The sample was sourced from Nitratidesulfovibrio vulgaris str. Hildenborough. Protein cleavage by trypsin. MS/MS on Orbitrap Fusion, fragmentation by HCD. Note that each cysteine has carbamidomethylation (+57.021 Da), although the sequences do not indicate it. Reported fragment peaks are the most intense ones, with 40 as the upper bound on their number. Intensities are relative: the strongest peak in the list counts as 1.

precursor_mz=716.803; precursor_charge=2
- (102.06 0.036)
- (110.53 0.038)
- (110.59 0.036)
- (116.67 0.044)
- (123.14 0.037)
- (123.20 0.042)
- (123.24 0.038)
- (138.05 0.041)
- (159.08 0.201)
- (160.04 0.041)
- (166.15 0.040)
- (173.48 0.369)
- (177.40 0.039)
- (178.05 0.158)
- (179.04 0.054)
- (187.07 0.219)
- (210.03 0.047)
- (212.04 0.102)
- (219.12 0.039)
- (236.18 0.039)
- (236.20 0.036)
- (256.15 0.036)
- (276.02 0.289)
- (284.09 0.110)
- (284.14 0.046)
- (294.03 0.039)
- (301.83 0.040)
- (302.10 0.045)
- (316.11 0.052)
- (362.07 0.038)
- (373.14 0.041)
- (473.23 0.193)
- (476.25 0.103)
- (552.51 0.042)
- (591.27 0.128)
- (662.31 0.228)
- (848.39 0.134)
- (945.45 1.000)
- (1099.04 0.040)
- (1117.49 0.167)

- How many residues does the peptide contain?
  The peptide is 13 residues long.

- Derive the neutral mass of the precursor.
  By the relation M = (m/z − 1.00728) × 2, M is 1431.591 Da.

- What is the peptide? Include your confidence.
  DAEGDPWADATER (prob. 99%)

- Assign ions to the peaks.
  102.06 -> Imm-E, 159.08 -> a2, 187.07 -> b2, 256.15 -> internal PW-CO, 284.09 -> internal EGD-H2O, 284.14 -> internal PW, 302.10 -> internal EGD, 316.11 -> b3, 373.14 -> b4, 473.23 -> y8++, 476.25 -> y4, 591.27 -> y5, 662.31 -> y6, 848.39 -> y7, 945.45 -> y8, 1117.49 -> y10

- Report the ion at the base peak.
  m/z 945.45 is y8: the last 8 residues (PWADATER), charge 1+.

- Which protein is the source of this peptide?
  Ribosomal protein S1, putative (DVU_1469, Q72C15), residues 363 to 375.

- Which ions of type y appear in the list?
  y4, y5, y6, y7, y8 and y10.

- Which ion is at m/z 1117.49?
  m/z 1117.49 = y10; the last 10 residues (GDPWADATER), charge 1+.